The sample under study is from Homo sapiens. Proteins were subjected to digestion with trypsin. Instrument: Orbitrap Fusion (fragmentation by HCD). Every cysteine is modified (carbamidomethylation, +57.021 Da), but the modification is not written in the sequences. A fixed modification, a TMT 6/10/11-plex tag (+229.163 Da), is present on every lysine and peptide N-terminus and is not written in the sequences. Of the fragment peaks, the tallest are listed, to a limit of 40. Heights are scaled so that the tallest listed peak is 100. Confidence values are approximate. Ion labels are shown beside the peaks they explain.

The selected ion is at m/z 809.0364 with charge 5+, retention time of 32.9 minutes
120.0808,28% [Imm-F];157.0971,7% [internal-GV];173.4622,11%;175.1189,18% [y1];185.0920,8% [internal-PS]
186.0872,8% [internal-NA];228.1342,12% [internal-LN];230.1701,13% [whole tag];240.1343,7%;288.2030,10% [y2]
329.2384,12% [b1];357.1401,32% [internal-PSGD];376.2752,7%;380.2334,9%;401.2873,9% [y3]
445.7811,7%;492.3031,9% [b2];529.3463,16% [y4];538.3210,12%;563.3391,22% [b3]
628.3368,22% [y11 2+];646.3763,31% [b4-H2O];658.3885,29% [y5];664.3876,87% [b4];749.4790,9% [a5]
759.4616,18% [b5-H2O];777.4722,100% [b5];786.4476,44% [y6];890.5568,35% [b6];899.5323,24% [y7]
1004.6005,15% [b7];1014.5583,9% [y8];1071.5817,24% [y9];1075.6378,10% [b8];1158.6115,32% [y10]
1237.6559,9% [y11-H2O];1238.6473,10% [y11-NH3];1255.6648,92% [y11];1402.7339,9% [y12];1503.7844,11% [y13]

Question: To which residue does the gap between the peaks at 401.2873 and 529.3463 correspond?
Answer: Between the peaks lies a gap of 128.0590, matching glutamine (Q), for which the residue mass is 128.0586.

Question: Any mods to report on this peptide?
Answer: No, there is none to report.

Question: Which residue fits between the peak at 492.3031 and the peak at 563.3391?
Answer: The residue matching the gap of 71.0360 is alanine (A), residue mass 71.0371.

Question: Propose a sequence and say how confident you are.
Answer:
1. VYATILNAGTNTDGFKEQGVTFPSGDIQEQLIR (confidence 99%)

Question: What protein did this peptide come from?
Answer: Fatty acid synthase (FASN, P49327), residues 242 to 274.

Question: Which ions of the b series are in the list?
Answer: b1, b2, b3, b4, b5, b6, b7 and b8.

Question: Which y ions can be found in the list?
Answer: y1, y2, y3, y4, y5, y6, y7, y8, y9, y10, y11, y12 and y13.